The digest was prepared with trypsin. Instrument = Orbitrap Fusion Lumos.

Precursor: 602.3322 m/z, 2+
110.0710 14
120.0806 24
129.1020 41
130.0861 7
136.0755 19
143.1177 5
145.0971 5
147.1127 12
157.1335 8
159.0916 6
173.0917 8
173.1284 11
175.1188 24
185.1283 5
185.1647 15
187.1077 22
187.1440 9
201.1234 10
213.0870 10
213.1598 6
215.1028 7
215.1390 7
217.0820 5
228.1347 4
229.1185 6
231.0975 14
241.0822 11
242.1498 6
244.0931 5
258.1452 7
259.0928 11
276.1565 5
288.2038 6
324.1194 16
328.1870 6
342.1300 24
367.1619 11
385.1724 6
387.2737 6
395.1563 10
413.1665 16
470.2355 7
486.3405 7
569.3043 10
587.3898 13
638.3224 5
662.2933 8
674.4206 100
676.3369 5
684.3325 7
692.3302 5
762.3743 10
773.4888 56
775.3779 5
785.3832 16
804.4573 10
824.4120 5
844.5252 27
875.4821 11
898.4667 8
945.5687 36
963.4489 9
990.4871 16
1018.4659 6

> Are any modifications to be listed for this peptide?
The answer is no.

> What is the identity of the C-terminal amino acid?
Arginine (R)

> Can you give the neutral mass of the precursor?
It comes to 1202.650 Da, via (m/z − 1.00728) × 2.

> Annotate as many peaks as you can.
145.0971 (internal-TA-CO) | 173.0917 (internal-TA) | 173.1284 (internal-TV-CO) | 175.1188 (y1) | 185.1647 (internal-VI-CO) | 187.1077 (internal-VS) | 201.1234 (internal-TV) | 213.1598 (internal-VI) | 231.0975 (a2) | 241.0822 (b2-H2O) | 258.1452 (internal-AVS) | 259.0928 (b2) | 288.2038 (y2) | 342.1300 (b3-H2O) | 387.2737 (y3) | 413.1665 (b4-H2O) | 486.3405 (y4) | 587.3898 (y5) | 674.4206 (y6) | 773.4888 (y7) | 844.5252 (y8) | 945.5687 (y9)

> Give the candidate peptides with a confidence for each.
EETAVSTVVIR - secure, 99%